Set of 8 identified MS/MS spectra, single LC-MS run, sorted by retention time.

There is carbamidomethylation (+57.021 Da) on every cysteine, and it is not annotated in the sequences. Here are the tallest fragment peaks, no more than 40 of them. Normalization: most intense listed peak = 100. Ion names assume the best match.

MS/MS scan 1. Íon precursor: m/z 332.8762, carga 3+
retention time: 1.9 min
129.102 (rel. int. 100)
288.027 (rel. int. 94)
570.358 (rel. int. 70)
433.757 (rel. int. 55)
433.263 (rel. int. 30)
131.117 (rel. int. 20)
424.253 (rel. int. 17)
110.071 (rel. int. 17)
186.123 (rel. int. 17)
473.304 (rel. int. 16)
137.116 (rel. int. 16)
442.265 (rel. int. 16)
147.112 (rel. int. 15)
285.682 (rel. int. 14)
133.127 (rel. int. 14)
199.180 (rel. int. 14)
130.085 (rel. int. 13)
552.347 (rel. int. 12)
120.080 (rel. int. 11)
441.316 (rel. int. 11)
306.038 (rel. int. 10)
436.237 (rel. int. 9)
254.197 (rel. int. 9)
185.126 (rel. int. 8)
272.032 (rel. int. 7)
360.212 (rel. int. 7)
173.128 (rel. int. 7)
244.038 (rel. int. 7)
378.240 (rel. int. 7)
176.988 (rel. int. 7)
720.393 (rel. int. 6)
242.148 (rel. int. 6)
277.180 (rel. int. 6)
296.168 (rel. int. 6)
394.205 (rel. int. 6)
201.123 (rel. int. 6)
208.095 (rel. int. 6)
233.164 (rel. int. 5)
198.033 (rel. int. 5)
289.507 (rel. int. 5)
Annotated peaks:
129.102: y1-H2O
570.358: y5
433.757: y8-NH3++
433.263: y8-H2O++
424.253: internal-KPPT
473.304: y4
442.265: y8++
147.112: y1
285.682: y5++
130.085: y1-NH3
552.347: y5-H2O
378.240: y7++
242.148: b2
Putative peptide: LQGKPPTKK
Conf.: firm, 99%
Modified residues: none
Calculated mass: 995.6128 Da
Mass error: -6.0 ppm
Bonds covered: 5 of 8
Neutral mass: 995.607 Da

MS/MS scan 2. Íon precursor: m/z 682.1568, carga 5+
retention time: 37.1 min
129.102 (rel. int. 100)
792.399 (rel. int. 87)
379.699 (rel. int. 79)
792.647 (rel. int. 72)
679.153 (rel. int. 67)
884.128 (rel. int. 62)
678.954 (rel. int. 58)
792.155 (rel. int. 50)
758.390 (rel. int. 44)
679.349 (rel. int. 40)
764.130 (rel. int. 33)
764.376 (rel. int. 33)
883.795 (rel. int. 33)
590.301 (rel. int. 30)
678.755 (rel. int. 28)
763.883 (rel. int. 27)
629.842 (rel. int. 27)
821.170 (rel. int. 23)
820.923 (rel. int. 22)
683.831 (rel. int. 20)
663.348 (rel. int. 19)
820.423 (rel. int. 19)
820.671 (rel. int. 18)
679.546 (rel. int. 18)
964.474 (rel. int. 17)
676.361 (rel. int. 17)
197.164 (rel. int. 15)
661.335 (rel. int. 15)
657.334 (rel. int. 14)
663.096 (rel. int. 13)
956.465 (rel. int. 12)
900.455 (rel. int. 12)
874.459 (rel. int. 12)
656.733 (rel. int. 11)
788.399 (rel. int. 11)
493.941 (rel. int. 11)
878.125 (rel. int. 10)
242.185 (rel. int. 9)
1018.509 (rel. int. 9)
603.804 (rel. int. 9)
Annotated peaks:
379.699: y7++
679.153: prec-NH3^5 2nd isotope
884.128: b22+++ isotope
678.954: prec-NH3^5 isotope
758.390: y7
679.349: prec-NH3^5 3rd isotope
883.795: b22+++
590.301: y5
678.755: prec-NH3^5
964.474: b16++
676.361: y12++
661.335: y6
956.465: y24+++
493.941: y13+++
242.185: b2
603.804: y11-NH3++
Putative peptide: KILGKNEETLREEEEEKKQLSHPANFGPR
Conf.: good, 90%
Modified residues: none
Calculated mass: 3405.7641 Da
Mass error: -4.8 ppm
Bonds covered: 7 of 28
Source protein: Small ribosomal subunit protein mS25 (MRPS25, P82663)
Protein positions: 104-132
Neutral mass: 3405.748 Da

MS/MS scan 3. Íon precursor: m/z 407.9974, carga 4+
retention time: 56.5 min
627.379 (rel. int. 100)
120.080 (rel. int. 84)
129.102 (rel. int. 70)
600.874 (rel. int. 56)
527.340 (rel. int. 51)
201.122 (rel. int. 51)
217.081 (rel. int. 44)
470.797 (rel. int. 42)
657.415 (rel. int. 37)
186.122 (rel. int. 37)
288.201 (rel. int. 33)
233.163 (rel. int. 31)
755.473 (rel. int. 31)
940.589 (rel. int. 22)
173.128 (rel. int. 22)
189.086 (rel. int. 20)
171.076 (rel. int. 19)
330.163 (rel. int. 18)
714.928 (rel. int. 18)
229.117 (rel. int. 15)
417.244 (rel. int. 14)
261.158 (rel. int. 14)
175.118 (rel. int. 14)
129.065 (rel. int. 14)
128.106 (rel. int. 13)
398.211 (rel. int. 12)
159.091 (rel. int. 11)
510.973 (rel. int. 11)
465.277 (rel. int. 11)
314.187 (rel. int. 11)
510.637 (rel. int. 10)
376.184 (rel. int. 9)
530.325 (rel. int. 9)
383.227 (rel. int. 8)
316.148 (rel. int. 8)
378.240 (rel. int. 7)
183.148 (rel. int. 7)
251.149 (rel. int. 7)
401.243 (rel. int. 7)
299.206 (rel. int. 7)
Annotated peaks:
627.379: y5
120.080: Imm-F
600.874: y10++
527.340: y9++
201.122: b2
217.081: internal-TD
470.797: y8++
657.415: y11++
186.122: internal-GK
288.201: y2
233.163: internal-LF-CO
755.473: y6
940.589: y8
173.128: a2
189.086: internal-TD-CO
330.163: internal-TDL
714.928: y12++
229.117: internal-DL
417.244: y3
261.158: internal-LF
175.118: y1
510.973: y13+++ isotope
510.637: y13+++
376.184: internal-DLF
530.325: y4
383.227: y13++++
316.148: b3
378.240: y6++
299.206: internal-IGK
Putative peptide: VTDLFIGKKPIELR
Conf.: firm, 99%
Modified residues: none
Calculated mass: 1627.9661 Da
Mass error: -3.5 ppm
Bonds covered: 12 of 13
Source protein: Rotatin (RTTN, Q86VV8)
Protein positions: 804-817
Neutral mass: 1627.960 Da

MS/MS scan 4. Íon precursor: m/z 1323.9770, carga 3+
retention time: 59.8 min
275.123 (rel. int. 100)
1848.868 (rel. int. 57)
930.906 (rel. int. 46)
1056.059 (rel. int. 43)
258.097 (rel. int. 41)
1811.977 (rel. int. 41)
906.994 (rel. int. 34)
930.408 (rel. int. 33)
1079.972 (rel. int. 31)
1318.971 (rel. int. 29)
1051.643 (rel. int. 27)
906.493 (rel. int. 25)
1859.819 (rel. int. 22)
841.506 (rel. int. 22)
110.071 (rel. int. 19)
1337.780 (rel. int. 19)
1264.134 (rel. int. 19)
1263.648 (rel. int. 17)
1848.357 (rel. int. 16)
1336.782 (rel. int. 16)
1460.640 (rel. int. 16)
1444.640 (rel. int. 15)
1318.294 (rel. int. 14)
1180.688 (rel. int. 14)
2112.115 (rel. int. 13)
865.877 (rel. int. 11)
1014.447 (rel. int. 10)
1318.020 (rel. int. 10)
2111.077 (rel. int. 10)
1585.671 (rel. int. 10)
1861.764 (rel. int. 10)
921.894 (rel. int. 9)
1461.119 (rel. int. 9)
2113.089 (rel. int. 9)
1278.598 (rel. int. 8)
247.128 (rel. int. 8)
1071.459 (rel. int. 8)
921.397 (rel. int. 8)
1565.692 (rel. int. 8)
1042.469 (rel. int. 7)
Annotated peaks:
275.123: b2
1848.868: b35++ isotope
930.906: b18++ isotope
1056.059: y19++
1811.977: y16
906.994: y16++ isotope
930.408: b18++
1079.972: b21++
1051.643: y9
906.493: y16++
1859.819: b18
841.506: y7
110.071: Imm-H
1337.780: y12 isotope
1263.648: y24++
1848.357: b35++
1336.782: y12
1444.640: b13
1318.294: prec-NH3+++
1180.688: y10
865.877: b17++
1014.447: b20++
921.894: b18-NH3++
247.128: a2
921.397: b18-H2O++
Putative peptide: HHPSNKEEEGLAN[+0.9840]GSAAEPAMPNTYGVEPLPQEVLKK
Conf.: good, 85%
Modified residues: deamidation on N13
Calculated mass: 3968.9214 Da
Mass error: -3.1 ppm
Bonds covered: 11 of 36
Source protein: DNA replication licensing factor MCM2 (MCM2, P49736)
Protein positions: 686-722
Neutral mass: 3968.909 Da

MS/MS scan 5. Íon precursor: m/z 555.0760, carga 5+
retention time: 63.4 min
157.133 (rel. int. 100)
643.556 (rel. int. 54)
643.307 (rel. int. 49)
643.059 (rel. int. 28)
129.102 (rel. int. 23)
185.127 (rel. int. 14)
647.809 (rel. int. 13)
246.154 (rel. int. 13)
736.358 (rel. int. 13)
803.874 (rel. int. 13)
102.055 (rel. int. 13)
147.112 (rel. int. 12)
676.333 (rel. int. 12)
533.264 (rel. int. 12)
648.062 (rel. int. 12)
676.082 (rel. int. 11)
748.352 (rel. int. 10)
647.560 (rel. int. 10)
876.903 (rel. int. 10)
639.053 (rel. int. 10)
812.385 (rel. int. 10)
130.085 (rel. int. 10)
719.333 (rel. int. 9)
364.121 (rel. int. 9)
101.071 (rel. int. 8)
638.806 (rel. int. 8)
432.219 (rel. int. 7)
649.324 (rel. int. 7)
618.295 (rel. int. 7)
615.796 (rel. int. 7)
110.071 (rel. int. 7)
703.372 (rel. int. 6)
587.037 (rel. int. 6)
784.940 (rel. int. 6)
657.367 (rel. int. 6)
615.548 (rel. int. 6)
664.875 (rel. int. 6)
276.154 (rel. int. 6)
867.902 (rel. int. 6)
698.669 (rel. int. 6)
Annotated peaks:
157.133: a2
129.102: y1-H2O
185.127: b2
736.358: y18+++
803.874: y13-NH3++
102.055: Imm-E
147.112: y1
748.352: y12++
876.903: y14++
812.385: y13++
130.085: y1-NH3
101.071: Imm-Q
649.324: y5
110.071: Imm-H
276.154: y2
867.902: y14-H2O++
698.669: y17+++
Putative peptide: AIQDHLLEVEQSKDQMEKEMLEK
Conf.: good, 90%
Modified residues: none
Calculated mass: 2770.3517 Da
Mass error: -2.9 ppm
Bonds covered: 9 of 22
Source protein: Nucleoprotein TPR (TPR, P12270)
Protein positions: 323-345
Neutral mass: 2770.344 Da

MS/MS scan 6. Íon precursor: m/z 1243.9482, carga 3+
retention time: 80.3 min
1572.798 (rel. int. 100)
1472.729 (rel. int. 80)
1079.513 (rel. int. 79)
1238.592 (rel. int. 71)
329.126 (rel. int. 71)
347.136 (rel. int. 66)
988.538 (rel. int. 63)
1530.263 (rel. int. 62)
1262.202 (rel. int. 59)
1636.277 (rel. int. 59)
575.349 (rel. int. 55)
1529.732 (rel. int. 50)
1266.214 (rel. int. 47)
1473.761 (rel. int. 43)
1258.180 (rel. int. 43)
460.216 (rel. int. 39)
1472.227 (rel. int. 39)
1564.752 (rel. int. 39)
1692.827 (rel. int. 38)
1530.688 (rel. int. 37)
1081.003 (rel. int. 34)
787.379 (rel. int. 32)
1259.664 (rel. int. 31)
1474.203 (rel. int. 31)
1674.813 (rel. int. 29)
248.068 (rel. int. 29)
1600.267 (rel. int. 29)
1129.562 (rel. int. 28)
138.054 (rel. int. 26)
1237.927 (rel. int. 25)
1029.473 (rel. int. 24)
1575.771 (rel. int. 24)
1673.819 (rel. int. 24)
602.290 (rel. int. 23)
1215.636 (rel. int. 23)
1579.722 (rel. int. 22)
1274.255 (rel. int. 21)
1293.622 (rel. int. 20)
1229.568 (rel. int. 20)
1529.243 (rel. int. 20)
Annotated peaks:
1572.798: y14
1472.729: y25++ isotope
1079.513: b19++
329.126: b3-H2O
347.136: b3
988.538: y9
575.349: y5
1529.732: y26++ isotope
460.216: b4
1472.227: y25++
1564.752: y27++
787.379: b8
1674.813: y15 isotope
248.068: b2
1600.267: y28++
1237.927: prec-H2O+++
1673.819: y15
602.290: b6
1529.243: y26++
Putative peptide: CSVLAAANPVYGRYDQYKTPMENIGLQDSLLSR
Conf.: good, 90%
Modified residues: only the fixed ones
Calculated mass: 3728.8291 Da
Mass error: -1.7 ppm
Bonds covered: 11 of 32
Source protein: DNA replication licensing factor MCM3 (MCM3, P25205)
Protein positions: 446-478
Neutral mass: 3728.823 Da

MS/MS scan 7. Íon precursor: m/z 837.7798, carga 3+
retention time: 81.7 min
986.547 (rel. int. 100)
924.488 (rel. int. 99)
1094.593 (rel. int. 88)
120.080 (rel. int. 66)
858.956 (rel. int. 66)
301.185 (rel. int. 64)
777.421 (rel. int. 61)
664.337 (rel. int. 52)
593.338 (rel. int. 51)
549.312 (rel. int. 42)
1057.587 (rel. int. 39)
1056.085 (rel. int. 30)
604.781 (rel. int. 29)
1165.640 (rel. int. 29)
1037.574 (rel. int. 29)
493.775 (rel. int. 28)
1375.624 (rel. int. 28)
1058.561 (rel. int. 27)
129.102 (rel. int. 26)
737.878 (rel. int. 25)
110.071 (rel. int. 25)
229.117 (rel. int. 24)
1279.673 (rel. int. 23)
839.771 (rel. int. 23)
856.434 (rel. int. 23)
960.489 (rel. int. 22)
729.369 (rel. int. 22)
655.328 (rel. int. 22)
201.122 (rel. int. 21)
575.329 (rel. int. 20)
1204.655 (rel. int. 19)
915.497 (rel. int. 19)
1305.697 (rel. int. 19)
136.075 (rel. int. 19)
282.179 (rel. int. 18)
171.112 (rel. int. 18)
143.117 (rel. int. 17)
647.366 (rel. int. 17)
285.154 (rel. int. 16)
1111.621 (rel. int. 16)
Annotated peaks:
924.488: y7
1094.593: y9
120.080: Imm-F
858.956: b17-H2O++
777.421: y6
664.337: y5
593.338: b6
549.312: y4
1165.640: y10
1037.574: y8
1058.561: y19-NH3++
737.878: b15++
110.071: Imm-H
229.117: internal-ID
1279.673: y11
729.369: b15-NH3++
201.122: internal-ID-CO
575.329: b6-H2O
915.497: b9-H2O
171.112: b2
143.117: a2
Putative peptide: AVAHTLPKDVAENAGLFIDFVQR
Conf.: good, 90%
Modified residues: none
Calculated mass: 2510.3282 Da
Mass error: -4.2 ppm
Bonds covered: 10 of 22
Source protein: Pogo transposable element with ZNF domain (POGZ, Q7Z3K3)
Protein positions: 1088-1110
Neutral mass: 2510.318 Da

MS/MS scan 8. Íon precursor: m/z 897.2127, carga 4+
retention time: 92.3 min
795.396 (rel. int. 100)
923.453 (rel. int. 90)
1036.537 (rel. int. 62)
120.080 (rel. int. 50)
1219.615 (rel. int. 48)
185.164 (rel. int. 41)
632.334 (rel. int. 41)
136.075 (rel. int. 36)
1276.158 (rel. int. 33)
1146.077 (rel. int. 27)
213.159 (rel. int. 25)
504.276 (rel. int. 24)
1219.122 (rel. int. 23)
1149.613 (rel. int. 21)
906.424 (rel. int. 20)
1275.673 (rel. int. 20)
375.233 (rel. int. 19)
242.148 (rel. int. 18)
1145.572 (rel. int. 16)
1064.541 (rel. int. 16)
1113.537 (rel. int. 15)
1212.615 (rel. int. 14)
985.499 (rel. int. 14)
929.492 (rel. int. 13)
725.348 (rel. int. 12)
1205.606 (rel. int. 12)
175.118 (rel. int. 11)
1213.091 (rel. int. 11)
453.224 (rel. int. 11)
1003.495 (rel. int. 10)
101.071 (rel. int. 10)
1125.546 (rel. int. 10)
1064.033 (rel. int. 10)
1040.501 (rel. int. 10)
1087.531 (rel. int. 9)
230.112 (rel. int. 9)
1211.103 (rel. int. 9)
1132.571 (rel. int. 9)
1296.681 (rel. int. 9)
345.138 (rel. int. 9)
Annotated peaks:
795.396: y6
923.453: y7
1036.537: y8
120.080: Imm-F
1219.615: b20++ isotope
185.164: a2
632.334: y5
136.075: Imm-Y
1146.077: b19++ isotope
213.159: b2
504.276: y4
1219.122: b20++
1149.613: y9
906.424: y7-NH3
1275.673: b21++
375.233: y3
242.148: internal-LQ
1145.572: b19++
1064.541: b18++ isotope
985.499: b24+++
175.118: y1
453.224: y7-H2O++
101.071: Imm-Q
1125.546: b10-H2O
1064.033: b18++
230.112: internal-TQ
1296.681: y10
345.138: internal-TQD
Putative peptide: LVTQDTENELKKLQQTQEYFIIQYQESLR
Conf.: good, 90%
Modified residues: none
Calculated mass: 3584.8362 Da
Mass error: -4.1 ppm
Bonds covered: 11 of 28
Neutral mass: 3584.822 Da

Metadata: Taxon: Homo sapiens. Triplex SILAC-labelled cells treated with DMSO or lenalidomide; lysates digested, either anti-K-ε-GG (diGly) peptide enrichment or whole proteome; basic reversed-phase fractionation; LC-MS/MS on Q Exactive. Experimental condition: extract: whole proteome; method: triplex SILAC (light/medium/heavy), basic reversed-phase fractionation, Q Exactive; silac mix: light lenalidomide 1 uM, medium lenalidomide 10 uM, heavy DMSO; fraction: 23. Protease: trypsin. Precursors were fragmented using HCD.